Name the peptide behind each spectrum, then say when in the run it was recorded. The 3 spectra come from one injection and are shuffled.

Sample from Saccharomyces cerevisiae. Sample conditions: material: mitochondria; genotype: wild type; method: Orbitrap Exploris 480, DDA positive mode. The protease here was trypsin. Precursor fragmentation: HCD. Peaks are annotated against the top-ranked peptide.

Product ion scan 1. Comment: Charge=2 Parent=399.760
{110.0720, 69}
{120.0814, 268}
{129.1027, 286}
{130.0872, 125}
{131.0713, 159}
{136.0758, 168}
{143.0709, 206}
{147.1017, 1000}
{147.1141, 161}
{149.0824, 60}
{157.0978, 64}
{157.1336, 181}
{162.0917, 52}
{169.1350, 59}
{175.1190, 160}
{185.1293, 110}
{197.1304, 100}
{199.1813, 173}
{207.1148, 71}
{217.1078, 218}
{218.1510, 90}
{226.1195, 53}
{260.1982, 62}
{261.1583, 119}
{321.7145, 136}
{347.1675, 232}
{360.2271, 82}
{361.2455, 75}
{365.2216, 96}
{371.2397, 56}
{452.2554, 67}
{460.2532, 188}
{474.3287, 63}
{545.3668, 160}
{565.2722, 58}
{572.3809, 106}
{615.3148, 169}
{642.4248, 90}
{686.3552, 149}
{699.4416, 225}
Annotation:
m/z 147.1141: y1 +K
m/z 260.1982: y2 +L
m/z 361.2455: y3 +T
m/z 474.3287: y4 +I
m/z 545.3668: y5 +A
m/z 642.4248: y6 +P
m/z 321.7145: y6++
m/z 699.4416: y7 +G
m/z 157.0978: b2 +VG
m/z 130.0872: y1-NH3
m/z 129.1027: a2
m/z 226.1195: internal GPA
Possible peptides:
* VGPAITLK, near certain
RT (min): 30.1

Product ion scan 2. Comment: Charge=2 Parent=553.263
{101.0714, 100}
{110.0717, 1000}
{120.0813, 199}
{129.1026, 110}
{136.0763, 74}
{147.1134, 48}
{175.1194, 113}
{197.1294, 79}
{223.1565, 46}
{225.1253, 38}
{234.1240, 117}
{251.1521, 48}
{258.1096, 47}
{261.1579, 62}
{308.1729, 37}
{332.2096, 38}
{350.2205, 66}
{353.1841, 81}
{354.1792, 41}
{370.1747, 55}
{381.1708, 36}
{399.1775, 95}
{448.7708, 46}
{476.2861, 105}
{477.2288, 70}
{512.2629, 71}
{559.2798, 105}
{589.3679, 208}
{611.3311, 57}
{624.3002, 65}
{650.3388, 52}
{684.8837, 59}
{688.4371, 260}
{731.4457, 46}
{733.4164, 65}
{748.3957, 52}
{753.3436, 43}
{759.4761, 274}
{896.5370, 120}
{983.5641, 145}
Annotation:
m/z 147.1134: y1 +K
m/z 261.1579: y2 +N
m/z 477.2288: y4 +SE
m/z 624.3002: y5 +F
m/z 753.3436: y6 +E
m/z 225.1253: b2 +[-17.0265]-QL
m/z 353.1841: b3 +Q
m/z 129.1026: y1-H2O
m/z 197.1294: a2
m/z 101.0714: imm. Q
m/z 120.0813: imm. F
Possible peptides:
* [-17.0265]-QLQEFSENK, near certain
Likely also present: NFHLVHPSANISHAVLSTIR (4+, m/z 554.06): y1 175.1194, b3 399.1775, y4 476.2861, b4 512.2629, y5 589.3679, b5 611.3311, y6 688.4371, b6 748.3957, y7 759.4761, y8 896.5370, y9 983.5641
RT (min): 46.1

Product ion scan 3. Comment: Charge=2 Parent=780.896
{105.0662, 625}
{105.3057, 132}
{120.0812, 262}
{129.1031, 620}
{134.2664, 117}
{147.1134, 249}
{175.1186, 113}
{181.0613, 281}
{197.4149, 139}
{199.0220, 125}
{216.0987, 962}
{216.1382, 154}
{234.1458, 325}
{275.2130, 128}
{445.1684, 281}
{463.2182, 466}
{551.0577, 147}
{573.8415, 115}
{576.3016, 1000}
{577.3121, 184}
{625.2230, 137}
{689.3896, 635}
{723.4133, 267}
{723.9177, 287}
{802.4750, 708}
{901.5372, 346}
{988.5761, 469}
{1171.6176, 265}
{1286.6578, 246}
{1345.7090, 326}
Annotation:
m/z 147.1134: y1 +K
m/z 234.1458: y2 +S
m/z 463.2182: y4 +ND
m/z 576.3016: y5 +L
m/z 689.3896: y6 +I
m/z 802.4750: y7 +L
m/z 901.5372: y8 +V
m/z 988.5761: y9 +S
m/z 1345.7090: y12 +NDQ
m/z 216.0987: b2 +SQ
m/z 445.1684: b4 +ND
m/z 129.1031: y1-H2O
m/z 216.1382: y2-H2O
Possible peptides:
* SQNDQSVLILNDSK, very likely
RT (min): 37.5